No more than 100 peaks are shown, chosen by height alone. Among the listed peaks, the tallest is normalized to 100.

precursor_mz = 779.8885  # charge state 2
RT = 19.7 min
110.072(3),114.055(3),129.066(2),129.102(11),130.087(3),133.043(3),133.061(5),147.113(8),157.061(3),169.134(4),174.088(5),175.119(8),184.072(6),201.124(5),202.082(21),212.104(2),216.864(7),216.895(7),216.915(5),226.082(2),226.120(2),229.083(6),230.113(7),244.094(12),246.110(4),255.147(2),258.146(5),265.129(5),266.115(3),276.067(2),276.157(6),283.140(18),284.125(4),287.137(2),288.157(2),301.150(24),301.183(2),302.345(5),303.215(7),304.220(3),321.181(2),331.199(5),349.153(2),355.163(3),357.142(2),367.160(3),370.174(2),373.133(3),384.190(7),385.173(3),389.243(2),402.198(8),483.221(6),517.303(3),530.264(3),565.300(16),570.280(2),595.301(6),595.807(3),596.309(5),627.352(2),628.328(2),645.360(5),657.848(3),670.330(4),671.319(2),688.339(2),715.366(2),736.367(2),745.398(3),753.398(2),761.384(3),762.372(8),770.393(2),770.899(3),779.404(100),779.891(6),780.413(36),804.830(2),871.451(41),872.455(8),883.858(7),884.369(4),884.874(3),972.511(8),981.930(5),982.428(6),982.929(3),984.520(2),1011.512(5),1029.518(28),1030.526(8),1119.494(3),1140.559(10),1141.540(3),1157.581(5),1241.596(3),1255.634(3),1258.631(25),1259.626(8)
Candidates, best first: {"NSVTQGTPEQQIEK": "99%"}
Modified residues: none
Theoretical neutral mass: 1557.7635 Da
Precursor mass error: -0.7 ppm
Matched intensity: 49%
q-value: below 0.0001
Annotation: y1-H2O+ 129.102, y1-NH3+ 130.087, y1+ 147.113, a2+ 174.088, b2-H2O+ 184.072, VT internal 201.124, b2+ 202.082, TQ-H2O internal 212.104, TQ internal 230.113, y2-H2O+ 258.146, y2+ 276.157, b3-H2O+ 283.140, b3-NH3+ 284.125, TQG internal 287.137, SVT internal 288.157, b3+ 301.150, PEQ internal 355.163, b4-H2O+ 384.190, b4-NH3+ 385.173, y3+ 389.243, b4+ 402.198, PEQQ internal 483.221, y4+ 517.303, b5+ 530.264, y10-H2O++ 570.280, PEQQI internal 596.309, y5-H2O+ 627.352, y5-NH3+ 628.328, y5+ 645.360, b7-H2O+ 670.330, b7+ 688.339, precursor-H2O++ 770.899, precursor++ 779.891, y7+ 871.451, y7+ M+1 872.455, y8+ 972.511, y9-H2O+ 1011.512, y9+ 1029.518, y9+ M+1 1030.526, y10-NH3+ 1140.559, y10+ 1157.581, y11-NH3+ 1241.596, y11+ 1258.631, y11+ M+1 1259.626

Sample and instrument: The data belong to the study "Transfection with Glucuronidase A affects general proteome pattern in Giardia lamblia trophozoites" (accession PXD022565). This sample is of Giardia duodenalis assemblage B origin. The sample: strain: WBC6; material: trophozoites; genotype: wild type (untransfected); medium: modified TYI-S-33. The digesting enzyme was trypsin. The instrument was Q Exactive HF, and the fragmentation method was HCD.